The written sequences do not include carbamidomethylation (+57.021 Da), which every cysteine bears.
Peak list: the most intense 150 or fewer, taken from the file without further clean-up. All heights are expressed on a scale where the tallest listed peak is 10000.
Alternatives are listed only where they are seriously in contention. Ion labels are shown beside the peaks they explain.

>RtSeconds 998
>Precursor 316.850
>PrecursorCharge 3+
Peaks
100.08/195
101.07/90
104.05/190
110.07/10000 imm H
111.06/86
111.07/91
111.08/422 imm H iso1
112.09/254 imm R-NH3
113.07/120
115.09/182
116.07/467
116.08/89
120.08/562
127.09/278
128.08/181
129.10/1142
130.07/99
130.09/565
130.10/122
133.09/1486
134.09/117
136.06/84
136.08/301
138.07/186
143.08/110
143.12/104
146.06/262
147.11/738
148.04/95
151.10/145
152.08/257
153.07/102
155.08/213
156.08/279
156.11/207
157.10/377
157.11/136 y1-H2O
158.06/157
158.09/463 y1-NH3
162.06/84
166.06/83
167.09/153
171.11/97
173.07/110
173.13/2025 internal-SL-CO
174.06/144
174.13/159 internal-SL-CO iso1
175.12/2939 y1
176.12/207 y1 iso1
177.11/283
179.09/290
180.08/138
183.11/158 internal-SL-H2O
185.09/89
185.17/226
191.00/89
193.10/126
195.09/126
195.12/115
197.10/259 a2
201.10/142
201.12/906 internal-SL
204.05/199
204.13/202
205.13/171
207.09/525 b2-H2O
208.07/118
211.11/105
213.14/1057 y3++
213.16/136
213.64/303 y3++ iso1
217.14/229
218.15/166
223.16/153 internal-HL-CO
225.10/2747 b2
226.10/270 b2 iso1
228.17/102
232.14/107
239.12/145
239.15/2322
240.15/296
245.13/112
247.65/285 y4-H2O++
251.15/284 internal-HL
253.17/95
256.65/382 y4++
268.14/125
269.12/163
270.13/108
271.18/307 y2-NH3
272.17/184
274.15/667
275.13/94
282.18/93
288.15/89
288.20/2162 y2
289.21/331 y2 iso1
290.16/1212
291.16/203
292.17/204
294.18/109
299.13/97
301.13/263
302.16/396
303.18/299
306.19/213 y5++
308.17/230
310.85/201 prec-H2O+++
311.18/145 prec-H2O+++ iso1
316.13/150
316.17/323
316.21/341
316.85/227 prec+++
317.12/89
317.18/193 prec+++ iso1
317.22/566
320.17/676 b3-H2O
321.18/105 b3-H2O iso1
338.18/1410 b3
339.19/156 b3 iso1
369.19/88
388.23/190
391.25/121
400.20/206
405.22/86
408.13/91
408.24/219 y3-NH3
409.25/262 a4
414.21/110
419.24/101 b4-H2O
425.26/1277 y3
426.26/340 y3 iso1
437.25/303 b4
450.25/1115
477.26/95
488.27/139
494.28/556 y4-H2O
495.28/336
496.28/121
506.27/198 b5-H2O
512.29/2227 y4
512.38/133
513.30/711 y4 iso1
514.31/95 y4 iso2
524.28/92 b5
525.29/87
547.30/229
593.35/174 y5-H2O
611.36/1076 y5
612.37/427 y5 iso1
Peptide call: HSLVSHLR
How sure: 0.99
PTMs: none; Molecular formula: C41H69N15O11; Share of listed intensity explained: 60%; Cleavages seen: 6 of 7; Order not fixed by the main ion series: H1-S2

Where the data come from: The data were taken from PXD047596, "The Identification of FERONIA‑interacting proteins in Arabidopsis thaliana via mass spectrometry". Source organism: Arabidopsis thaliana. Proteins were cut into peptides with trypsin. Precursors were fragmented using HCD; instrument: Q Exactive HF-X.